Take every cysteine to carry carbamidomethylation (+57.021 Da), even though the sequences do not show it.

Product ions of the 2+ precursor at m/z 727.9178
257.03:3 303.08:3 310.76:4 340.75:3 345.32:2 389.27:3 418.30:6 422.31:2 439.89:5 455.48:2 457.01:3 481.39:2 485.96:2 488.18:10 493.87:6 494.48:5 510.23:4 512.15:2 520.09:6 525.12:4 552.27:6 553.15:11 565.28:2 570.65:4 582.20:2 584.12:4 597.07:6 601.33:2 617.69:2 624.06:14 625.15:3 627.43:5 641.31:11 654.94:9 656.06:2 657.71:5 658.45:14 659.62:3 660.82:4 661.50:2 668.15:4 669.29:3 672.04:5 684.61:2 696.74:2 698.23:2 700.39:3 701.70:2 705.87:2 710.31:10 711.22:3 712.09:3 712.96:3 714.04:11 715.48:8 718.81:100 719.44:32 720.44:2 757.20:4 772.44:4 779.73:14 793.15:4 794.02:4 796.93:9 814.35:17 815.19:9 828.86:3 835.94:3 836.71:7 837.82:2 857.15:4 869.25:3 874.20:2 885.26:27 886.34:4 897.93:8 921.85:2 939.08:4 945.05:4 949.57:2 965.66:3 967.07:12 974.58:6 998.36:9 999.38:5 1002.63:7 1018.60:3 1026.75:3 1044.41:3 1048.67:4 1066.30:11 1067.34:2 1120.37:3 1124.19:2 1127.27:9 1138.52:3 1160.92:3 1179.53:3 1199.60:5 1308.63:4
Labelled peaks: 488.18 y4, 601.33 y5, 658.45 y6, 757.20 y7, 814.35 y8, 885.26 y9, 998.36 y10, 1127.27 y11, 257.03 b3, 457.01 b5, 698.23 b8, 796.93 b9, 967.07 b11, 1066.30 b12, 1179.53 b13, 584.12 y5-NH3, 439.89 b5-NH3, 553.15 b6-NH3, 624.06 b7-NH3, 641.31 b7 or y6-NH3, 718.81 parent-H2O 2+, 625.15 b7-NH3 13C, 659.62 y6 13C, 815.19 y8 13C, 886.34 y9 13C, 999.38 y10 13C, 1067.34 b12 13C
Assignment: QAGAEIAGVGIVIEK - 99%
Molecular formula: C64H111N17O21; Monoisotopic mass: 1453.8140 Da; Intensity explained: 48%; Organism: Trichococcus patagoniensis; Neutral mass: 1453.821 Da; Residues the ladder does not order: Q1-G3, E14-K15

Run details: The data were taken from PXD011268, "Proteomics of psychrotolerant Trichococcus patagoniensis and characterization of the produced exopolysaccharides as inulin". Sample from Trichococcus patagoniensis. Conditions of this sample: strain: DSM 18806T; material: cells; treatment: growth at 30 °C; extract: French press lysate, in-gel tryptic digest; fraction: gel slice d. The sample was digested using trypsin. Setup: LTQ Orbitrap, CID. The fragment scans are low resolution (about ±0.5 m/z).